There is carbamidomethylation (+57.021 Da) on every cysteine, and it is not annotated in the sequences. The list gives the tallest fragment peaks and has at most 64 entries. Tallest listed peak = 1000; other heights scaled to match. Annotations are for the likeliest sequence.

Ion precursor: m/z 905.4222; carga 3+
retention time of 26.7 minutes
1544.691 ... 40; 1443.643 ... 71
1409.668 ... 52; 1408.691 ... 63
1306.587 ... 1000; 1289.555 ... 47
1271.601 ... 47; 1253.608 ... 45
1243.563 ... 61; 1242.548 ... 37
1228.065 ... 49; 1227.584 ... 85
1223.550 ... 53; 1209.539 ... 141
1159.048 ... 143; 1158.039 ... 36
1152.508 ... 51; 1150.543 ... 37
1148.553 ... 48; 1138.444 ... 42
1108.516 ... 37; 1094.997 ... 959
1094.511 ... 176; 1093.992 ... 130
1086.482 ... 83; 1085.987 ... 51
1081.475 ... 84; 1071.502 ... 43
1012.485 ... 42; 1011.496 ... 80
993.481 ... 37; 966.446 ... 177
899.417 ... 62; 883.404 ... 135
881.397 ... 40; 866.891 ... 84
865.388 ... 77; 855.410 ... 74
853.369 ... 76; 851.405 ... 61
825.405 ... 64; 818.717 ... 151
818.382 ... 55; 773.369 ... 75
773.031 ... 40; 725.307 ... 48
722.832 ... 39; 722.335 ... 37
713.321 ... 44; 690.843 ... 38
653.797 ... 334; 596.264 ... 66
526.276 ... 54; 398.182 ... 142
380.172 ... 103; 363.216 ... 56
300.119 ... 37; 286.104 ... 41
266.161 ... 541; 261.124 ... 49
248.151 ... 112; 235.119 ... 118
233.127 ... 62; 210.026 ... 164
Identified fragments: 233.127 is a2, 235.119 is internal PH, 261.124 is b2, 266.161 is internal HK, 363.216 is internal PHK, 380.172 is b3-H2O, 398.182 is b3, 526.276 is b4, 596.264 is y4, 653.797 is y11^2, 713.321 is y12-H2O^2, 722.335 is y12^2, 722.832 is y12^2+i, 725.307 is y5, 853.369 is y6, 865.388 is b16-NH3^2, 866.891 is y15^2, 966.446 is y7, 1081.475 is y8, 1093.992 is y19^2, 1150.543 is b10-H2O, 1152.508 is y9, 1158.039 is y20^2, 1209.539 is y10, 1289.555 is y11-NH3, 1306.587 is y11, 1443.643 is y12, 1544.691 is y13
Rank 1: YPHKPEIN[Deamidated]STTHPGADLQENFCR as its M+2 isotope
Estimated confidence: 0.90
Theoretical neutral mass: 2711.2398 Da
Share of listed intensity explained: 53%
Protein's organism: Homo sapiens
Order not fixed by the main ion series: Y1-P2, P5-N8, S9-T10, N20-R23

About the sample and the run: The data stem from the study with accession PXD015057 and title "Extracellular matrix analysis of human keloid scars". Source organism: Homo sapiens. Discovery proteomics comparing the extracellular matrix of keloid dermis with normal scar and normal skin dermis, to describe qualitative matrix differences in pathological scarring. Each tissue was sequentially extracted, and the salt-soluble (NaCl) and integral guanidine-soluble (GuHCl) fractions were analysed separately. Experimental condition: material: dermis (de-epithelialized skin); extract: 0.5 M sodium chloride (loosely bound ECM fraction). The protein sample was treated with trypsin for digestion. Instrument for these spectra: Q Exactive.